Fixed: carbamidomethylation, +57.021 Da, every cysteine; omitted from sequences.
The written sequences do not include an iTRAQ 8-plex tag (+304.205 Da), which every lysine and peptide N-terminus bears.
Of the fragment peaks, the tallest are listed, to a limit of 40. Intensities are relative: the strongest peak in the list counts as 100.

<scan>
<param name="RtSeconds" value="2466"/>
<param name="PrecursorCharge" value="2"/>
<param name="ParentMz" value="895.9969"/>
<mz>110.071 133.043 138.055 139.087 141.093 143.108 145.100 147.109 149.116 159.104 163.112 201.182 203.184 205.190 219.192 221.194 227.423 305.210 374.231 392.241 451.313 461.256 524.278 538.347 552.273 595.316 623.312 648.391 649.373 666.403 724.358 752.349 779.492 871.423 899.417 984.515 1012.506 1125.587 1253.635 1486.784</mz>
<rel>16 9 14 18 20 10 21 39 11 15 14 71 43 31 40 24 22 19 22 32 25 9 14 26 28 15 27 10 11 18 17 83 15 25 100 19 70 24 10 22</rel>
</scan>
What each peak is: 451.313 y1, 538.347 y2, 666.403 y3, 779.492 y4, 392.241 b1, 552.273 b2, 623.312 b3, 752.349 b4, 899.417 b5, 1012.506 b6, 1125.587 b7, 1253.635 b8, 648.391 y3-H2O, 649.373 y3-NH3, 524.278 a2, 595.316 a3, 724.358 a4, 871.423 a5, 133.043 imm. C(cam), 305.210 cleaved tag
Peptide: SCAEFLIQSK [0.99]
Modified residues: only the fixed ones
Molecular formula: C65[13C]14H131N19[15N]2O23S
Theoretical neutral mass: 1789.9858 Da
Error: -3.6 ppm
Intensity explained: 55%
Bond coverage: 9 of 9
Neutral mass: 1789.979 Da

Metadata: The analysed material came from Capra hircus. Recorded for this sample: strain: Anhui white goat; material: ovary; itraq mix: prepubertal and pubertal ovaries. The peptides result from digestion with trypsin. Spectra from Q Exactive HF.